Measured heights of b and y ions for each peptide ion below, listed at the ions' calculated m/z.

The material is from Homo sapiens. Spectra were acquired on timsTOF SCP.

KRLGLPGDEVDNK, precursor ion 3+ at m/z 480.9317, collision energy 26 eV
- 873.395=368 [y8]
- 776.342=319 [y7]
- 722.467=368 [b7]
- 719.321=555 [y6]
- 590.820=812 [b11++]
- 568.393=548 [b5]
- 483.772=999 [b9++]
- 475.251=381 [y4]
- 437.201=791 [y8++]
- 284.700=742 [b5++]

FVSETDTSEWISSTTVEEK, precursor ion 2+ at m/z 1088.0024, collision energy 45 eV
- 996.416=346 [b9]
- 993.510=999 [y9]
- 880.426=718 [y8]
- 780.341=542 [b7]
- 706.362=738 [y6]
- 679.293=340 [b6]

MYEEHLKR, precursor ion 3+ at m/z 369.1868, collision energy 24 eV
- 811.442=397 [y6]
- 682.399=999 [y5]
- 553.357=532 [y4]
- 487.756=865 [y7++]
- 416.298=561 [y3]
- 406.225=683 [y6++]
- 341.703=695 [y5++]
- 303.214=391 [y2]
- 295.111=532 [b2]
- 277.182=981 [y4++]

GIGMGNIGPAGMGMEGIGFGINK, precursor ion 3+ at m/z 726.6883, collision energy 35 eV
- 1122.561=365 [y11]
- 1113.518=292 [b13]
- 1065.540=379 [y10]
- 934.499=423 [y9]
- 925.456=576 [b11]
- 805.457=233 [y8]
- 768.371=576 [y16++]
- 748.435=430 [y7]
- 739.860=919 [y15++]
- 700.345=999 [b8]
- 643.323=474 [b7]
- 635.351=605 [y6]
- 578.330=576 [y5]
- 533.273=962 [y10++]
- 530.239=576 [b6]
- 431.261=635 [y4]
- 416.196=561 [b5]
- 359.175=139 [b4]
- 261.156=408 [y2]

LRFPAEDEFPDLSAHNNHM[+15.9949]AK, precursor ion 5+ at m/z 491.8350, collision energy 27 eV
- 1105.531=257 [b9]
- 958.463=266 [b8]
- 938.426=414 [y8]
- 920.437=153 [b16++]
- 867.389=126 [y7]
- 829.420=158 [b7]
- 813.870=477 [y14++]
- 749.349=490 [y13++]
- 730.330=603 [y6]
- 714.393=666 [b6]
- 675.815=454 [y12++]
- 627.288=446 [y11++]
- 616.287=536 [y5]
- 585.351=914 [b5]
- 569.775=945 [y10++]
- 513.233=500 [y9++]
- 502.244=283 [y4]
- 469.717=189 [y8++]
- 434.198=639 [y7++]
- 417.261=999 [b3]
- 365.185=400 [y3]
- 357.700=356 [b6++]
- 270.192=477 [b2]
- 257.660=720 [b4++]

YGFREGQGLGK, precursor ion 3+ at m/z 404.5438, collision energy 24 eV
- 895.406=221 [b8]
- 844.464=323 [y8]
- 710.326=451 [b6]
- 688.362=213 [y7]
- 559.320=280 [y6]
- 524.780=999 [y10++]
- 524.262=42 [b4]
- 496.270=719 [y9++]
- 374.240=332 [y4]

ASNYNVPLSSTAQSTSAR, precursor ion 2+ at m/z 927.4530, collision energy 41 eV
- 1205.612=945 [y12]
- 995.475=730 [y10]
- 746.347=817 [b7]
- 649.294=634 [b6]
- 333.188=774 [y3]
- 273.119=999 [b3]

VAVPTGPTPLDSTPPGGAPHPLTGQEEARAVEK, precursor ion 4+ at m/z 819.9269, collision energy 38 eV
- 1021.027=502 [y20++]
- 974.002=999 [b21++]
- 972.500=653 [y19++]
- 831.434=422 [y15++]
- 723.404=387 [b8]
- 622.356=472 [b7]
- 525.303=105 [b6]
- 468.282=251 [b5]
- 367.234=216 [b4]

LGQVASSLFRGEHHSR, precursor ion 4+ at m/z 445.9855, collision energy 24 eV
- 741.882=370 [y13++]
- 692.347=519 [y12++]
- 656.829=701 [y11++]
- 613.313=999 [y10++]
- 569.797=690 [y9++]
- 536.269=607 [y4]
- 399.210=939 [y3]
- 299.171=861 [b3]